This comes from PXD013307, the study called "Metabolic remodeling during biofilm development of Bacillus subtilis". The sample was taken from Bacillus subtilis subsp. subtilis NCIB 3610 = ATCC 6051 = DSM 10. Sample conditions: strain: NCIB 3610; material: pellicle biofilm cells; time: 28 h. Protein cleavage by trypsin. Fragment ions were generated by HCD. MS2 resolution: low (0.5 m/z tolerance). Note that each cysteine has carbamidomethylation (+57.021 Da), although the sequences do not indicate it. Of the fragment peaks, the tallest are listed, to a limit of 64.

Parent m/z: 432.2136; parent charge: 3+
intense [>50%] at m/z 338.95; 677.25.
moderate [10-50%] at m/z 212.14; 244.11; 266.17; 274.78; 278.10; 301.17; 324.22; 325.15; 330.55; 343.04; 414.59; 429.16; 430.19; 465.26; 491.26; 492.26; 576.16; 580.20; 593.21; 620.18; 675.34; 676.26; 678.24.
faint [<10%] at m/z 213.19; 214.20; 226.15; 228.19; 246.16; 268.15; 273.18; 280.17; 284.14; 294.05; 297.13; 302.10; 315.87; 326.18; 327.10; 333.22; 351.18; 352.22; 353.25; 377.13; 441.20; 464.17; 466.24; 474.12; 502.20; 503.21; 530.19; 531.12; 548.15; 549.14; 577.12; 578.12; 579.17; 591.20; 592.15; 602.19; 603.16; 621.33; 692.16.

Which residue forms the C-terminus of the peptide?
That is lysine (K).

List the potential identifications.
YHQFVENVMK (firm, 99%)

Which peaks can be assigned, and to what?
| m/z | ion |
|---|---|
| 246.16 | y4^2 |
| 273.18 | a2 |
| 278.10 | y2 |
| 301.17 | b2 |
| 377.13 | y3 |
| 429.16 | b3 |
| 430.19 | b3 M+1 |
| 491.26 | y4 |
| 576.16 | b4 |
| 577.12 | b4 M+1 |
| 675.34 | b5 |